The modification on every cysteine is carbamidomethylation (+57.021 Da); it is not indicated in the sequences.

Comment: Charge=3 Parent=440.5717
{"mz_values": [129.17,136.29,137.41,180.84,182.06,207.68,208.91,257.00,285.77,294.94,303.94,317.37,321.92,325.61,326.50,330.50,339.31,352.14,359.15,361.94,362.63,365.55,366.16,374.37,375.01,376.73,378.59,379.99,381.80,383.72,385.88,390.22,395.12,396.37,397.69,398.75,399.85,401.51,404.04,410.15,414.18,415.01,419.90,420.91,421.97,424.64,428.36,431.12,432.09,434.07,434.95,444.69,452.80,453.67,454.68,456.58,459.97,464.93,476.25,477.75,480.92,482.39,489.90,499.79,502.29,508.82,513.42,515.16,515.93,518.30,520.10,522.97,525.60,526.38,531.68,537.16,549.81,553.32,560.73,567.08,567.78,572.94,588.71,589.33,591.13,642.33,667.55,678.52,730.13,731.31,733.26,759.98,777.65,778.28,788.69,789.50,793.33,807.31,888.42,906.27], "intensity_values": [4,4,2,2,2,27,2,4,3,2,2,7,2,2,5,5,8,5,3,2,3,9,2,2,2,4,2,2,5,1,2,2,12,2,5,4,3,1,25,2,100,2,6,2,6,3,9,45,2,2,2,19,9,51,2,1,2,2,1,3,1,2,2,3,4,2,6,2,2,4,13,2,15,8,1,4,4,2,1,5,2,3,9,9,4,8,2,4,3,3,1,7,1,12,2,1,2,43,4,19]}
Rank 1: KITM[+15.9949]TSEVPAAR, 99%
Modified residues: oxidation on M4
Molecular formula: C55H98N16O19S
Calculated mass: 1318.6915 Da
Bonds covered: 4 of 11
Observed mass: 1318.693 Da
Residues the ladder does not order: K1-T5, P9-R12
Ion assignments: 207.68 y4²⁺; 365.55 y7²⁺; 395.12 b7-H2O²⁺; 404.04 b7²⁺; 414.18 y4; 415.01 y4 iso1; 444.69 b8-H2O²⁺; 453.67 b8²⁺; 513.42 y5; 591.13 b5; 642.33 y6; 807.31 b7; 906.27 b8

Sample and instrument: The sample was sourced from Trichococcus patagoniensis. Cells lysed by French press; 40 µg protein run briefly on SDS gel, Coomassie stained, reduced and carbamidomethylated, cut into 4 slices, in-gel trypsin digestion; nanoLC–LTQ-Orbitrap XL MS/MS. enzyme=trypsin. Precursor fragmentation: CID. Fragment masses are of low resolution, good to about 0.5 m/z.